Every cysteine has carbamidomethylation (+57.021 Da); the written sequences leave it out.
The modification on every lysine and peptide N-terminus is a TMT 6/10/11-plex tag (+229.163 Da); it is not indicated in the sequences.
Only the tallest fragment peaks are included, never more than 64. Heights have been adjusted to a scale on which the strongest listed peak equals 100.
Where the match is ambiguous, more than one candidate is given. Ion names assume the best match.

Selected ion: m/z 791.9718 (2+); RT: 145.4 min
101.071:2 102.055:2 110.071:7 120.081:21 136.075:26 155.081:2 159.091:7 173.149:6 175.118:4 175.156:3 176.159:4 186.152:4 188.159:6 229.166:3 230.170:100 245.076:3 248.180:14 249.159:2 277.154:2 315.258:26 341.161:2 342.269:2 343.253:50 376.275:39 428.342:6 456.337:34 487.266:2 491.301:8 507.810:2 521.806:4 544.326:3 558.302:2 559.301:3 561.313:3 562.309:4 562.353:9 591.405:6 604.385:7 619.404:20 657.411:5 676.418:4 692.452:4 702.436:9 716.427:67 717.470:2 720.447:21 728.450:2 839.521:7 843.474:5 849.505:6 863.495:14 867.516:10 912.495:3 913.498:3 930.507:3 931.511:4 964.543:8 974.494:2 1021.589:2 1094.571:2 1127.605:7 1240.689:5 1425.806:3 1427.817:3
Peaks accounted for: 376.275 = y1+, 562.353 = y2+, 716.427 = y4+, 863.495 = y5+, 964.543 = y6+, 1127.605 = y7+, 1240.689 = y8+, 343.253 = b1+, 456.337 = b2+, 619.404 = b3+, 720.447 = b4+, 867.516 = b5+, 1021.589 = b7+, 702.436 = b4-H2O+, 849.505 = b5-H2O+, 315.258 = a1+, 428.342 = a2+, 591.405 = a3+, 692.452 = a4+, 839.521 = a5+, 155.081 = internal PG, 249.159 = internal LY-CO, 277.154 = internal LY, 341.161 = internal PGW, 120.081 = immonium F, 136.075 = immonium Y, 159.091 = immonium W, 230.170 = cleaved tag
Proposed sequence: LLYTFPGWK - very high, 99%
Modified residues: only the fixed ones
Molecular formula: C74[13C]8H121N13[15N]2O16
Monoisotopic mass: 1581.9325 Da
Matched intensity: 78%
Cleavages seen: 7 of 8
From protein: WD repeat domain 36 (Wdr36, Q3TAQ9)
Protein positions: 186-194
Taxon: Mus musculus
Apparently also in the isolation window: LGGSLADSYLDEGFLLDK/3 at m/z 791.10, with 491.301 = y2+, 544.326 = b4+, 604.385 = y3+, 657.411 = b5+, 717.470 = y4+, 728.450 = b6+, 843.474 = b7+, 930.507 = b8+

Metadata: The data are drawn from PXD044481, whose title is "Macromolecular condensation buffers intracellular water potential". The sample was sourced from Mus musculus. Experimental condition: material: primary lung fibroblasts; tmt channels: control, hypoosmotic, hyperosmotic, low temperature, high temperature (duplicates) mixed in one run. Protease for the digest: trypsin. Tandem mass spectra were obtained on Q Exactive by means of HCD fragmentation.